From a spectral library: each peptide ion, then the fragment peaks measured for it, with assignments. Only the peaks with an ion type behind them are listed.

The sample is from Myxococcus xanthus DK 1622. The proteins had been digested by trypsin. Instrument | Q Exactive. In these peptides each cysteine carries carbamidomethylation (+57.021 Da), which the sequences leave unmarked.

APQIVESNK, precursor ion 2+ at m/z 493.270
  70.066 (100) "imm. P"
  101.072 (61) "imm. Q"
  226.119 (57) "internal-PQ"
  129.102 (54) "y1-H2O"
  457.751 (52) "y8^2"
  72.082 (49) "imm. V"
  141.102 (49) "a2"
  86.097 (43) "imm. L/I"
  689.383 (37) "y6"
  576.299 (34) "y5"
  169.097 (31) "b2"
  348.187 (24) "y3"
  147.113 (22) "y1"
  84.082 (22) "imm. K-NH3"
  817.442 (21) "y7"
  477.230 (20) "y4"
  84.045 (18) "imm. E-H2O"
  801.419 (15) "y7-NH3 isotope"
  800.414 (15) "y7-NH3"
  339.203 (14) "internal-PQI"
  449.238 (13) "y8-NH3^2"
  130.087 (13) "y1-NH3"
  297.156 (12) "b3"
  400.219 (11) "y7-H2O^2"
  198.123 (7) "internal-PQ-CO"
  214.155 (7) "internal-QI-CO"
  261.156 (7) "y2"
  459.219 (6) "y4-H2O"
  242.150 (6) "internal-QI"
  410.238 (6) "b4"
  799.428 (5) "y7-H2O"
  229.119 (5) "internal-VE"
  213.160 (4) "internal-IV"
  185.165 (4) "internal-IV-CO"
  438.272 (4) "internal-PQIV"
  382.245 (4) "a4"
  279.146 (4) "b3-H2O"
  672.355 (4) "y6-NH3"
  244.129 (4) "y2-NH3"
  331.161 (3) "y3-NH3"
  914.496 (3) "y8"
  201.123 (3) "internal-VE-CO"
  102.055 (3) "imm. E"
  87.056 (3) "imm. N"
  567.314 (2) "internal-PQIVE"
  330.177 (1) "y3-H2O"
  559.272 (1) "y5-NH3"
  288.653 (1) "y5^2"
  101.108 (1) "imm. K"
Certainty: confident

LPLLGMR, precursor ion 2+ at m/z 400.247
  86.097 (100) "imm. L/I"
  70.066 (91) "imm. P"
  476.265 (52) "y4"
  183.149 (48) "a2"
  343.704 (40) "y6^2"
  589.349 (38) "y5"
  211.144 (34) "b2"
  686.404 (22) "y6"
  363.181 (19) "y3"
  175.119 (19) "y1"
  199.180 (5) "internal-LL-CO"
  324.227 (4) "b3"
  158.092 (4) "y1-NH3"
  227.175 (2) "internal-LL"
  143.118 (2) "internal-LG-CO"
  171.113 (2) "internal-LG"
  104.053 (2) "imm. M"
  112.087 (2) "imm. R-NH3"
  459.237 (1) "y4-NH3"
Certainty: confident

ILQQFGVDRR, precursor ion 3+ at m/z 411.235
  86.097 (100) "imm. L/I"
  175.119 (29) "y1"
  559.806 (23) "y9^2"
  120.081 (23) "imm. F"
  199.180 (19) "a2"
  494.753 (18) "y8-NH3^2"
  503.265 (17) "y8^2"
  129.102 (15) "internal-GV-CO"
  331.220 (13) "y2"
  101.071 (7) "imm. Q"
  494.259 (7) "y8-H2O^2"
  439.236 (6) "y7^2"
  88.040 (6) "imm. D"
  166.114 (5) "y2^2"
  112.087 (5) "imm. R-NH3"
  430.723 (5) "y7-NH3^2"
  227.175 (4) "b2"
  242.150 (4) "internal-LQ"
  157.097 (3) "internal-GV"
  429.220 (3) "y3-NH3"
  732.383 (3) "y6-NH3"
  313.209 (3) "y2-H2O"
  257.123 (3) "internal-QQ"
  314.192 (3) "y2-NH3"
  158.091 (2) "y1-NH3"
  584.331 (2) "y5-H2O"
  301.672 (2) "y5^2"
  157.109 (2) "y1-H2O"
  366.692 (1) "y6-NH3^2"
  860.445 (1) "y7-NH3"
  370.209 (1) "internal-LQQ"
Certainty: confident

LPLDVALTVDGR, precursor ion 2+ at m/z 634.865
  175.119 (100) "y1"
  183.149 (98) "a2"
  232.141 (98) "y2"
  731.408 (76) "y7"
  211.144 (76) "b2"
  326.171 (75) "internal-PLD"
  945.500 (68) "y9"
  1058.583 (51) "y10"
  660.367 (43) "y6"
  547.287 (40) "y5"
  347.169 (35) "y3"
  439.256 (27) "b4"
  578.324 (27) "y11^2"
  425.238 (23) "internal-PLDV"
  112.087 (9) "imm. R-NH3"
  496.276 (8) "internal-PLDVA"
  1155.630 (7) "y11"
  158.093 (6) "y1-NH3"
  324.228 (6) "b3"
Certainty: confident